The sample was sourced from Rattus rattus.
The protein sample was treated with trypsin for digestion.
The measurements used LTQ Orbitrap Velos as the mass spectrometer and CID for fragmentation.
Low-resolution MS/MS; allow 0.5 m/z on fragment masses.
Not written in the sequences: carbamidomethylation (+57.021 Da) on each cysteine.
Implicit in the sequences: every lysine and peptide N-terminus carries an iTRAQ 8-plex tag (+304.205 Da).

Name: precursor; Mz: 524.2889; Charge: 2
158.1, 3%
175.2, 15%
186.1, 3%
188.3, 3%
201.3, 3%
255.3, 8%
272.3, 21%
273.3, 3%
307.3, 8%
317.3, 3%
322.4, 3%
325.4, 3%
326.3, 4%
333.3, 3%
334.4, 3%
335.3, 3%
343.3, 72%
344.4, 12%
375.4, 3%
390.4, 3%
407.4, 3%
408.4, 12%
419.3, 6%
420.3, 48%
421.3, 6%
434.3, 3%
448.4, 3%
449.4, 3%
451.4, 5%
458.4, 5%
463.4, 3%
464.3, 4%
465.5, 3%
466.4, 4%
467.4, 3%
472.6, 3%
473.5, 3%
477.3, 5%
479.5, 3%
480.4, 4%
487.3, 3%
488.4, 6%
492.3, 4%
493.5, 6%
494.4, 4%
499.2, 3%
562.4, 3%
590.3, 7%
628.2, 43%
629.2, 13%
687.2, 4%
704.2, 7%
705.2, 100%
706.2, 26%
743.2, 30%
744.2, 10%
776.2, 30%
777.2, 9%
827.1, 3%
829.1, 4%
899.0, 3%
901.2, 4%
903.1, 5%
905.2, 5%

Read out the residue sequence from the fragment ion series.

Precursor m/z 524.2889 at 2+ works out to 1046.563 Da neutral mass.

y series, C-terminal end first, starting from the mass of water plus a proton (19.018):
y1 175.2: +156.2 = R
y2 272.3: +97.1 = P
y3 343.3: +71.0 = A
y4 458.4: +115.1 = D
y6 628.2: +169.8 = possibly A + V, or G + L/I
Delta (MH+ - last y): 419.4 = D with the terminal +304.21

The b series is read from the N-terminus and starts from a proton (1.007):
b1 420.3: +419.3 = D with the terminal +304.21
b2 477.3: +57.0 = G
b3 590.3: +113.0 = L/I
b4 705.2: +114.9 = D
b5 776.2: +71.0 = A
Beyond the last b ion, up to the whole peptide (MH+, less water): 253.4 = possibly P + R

The sequence assigned to this spectrum is DGLDAPR, and its computed mass is 1046.566 Da. The mass differences alone cannot distinguish L from I.

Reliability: almost certain, 99%
Fragment matches:
  158.1 y1-NH3
  175.2 y1
  255.3 y2-NH3
  272.3 y2
  343.3 y3
  420.3 b1
  421.3 b1 isotope
  458.4 y4
  477.3 b2
  562.4 a3
  590.3 b3
  628.2 y6
  629.2 y6 isotope
  705.2 b4
  706.2 b4 isotope
  776.2 b5
  777.2 b5 isotope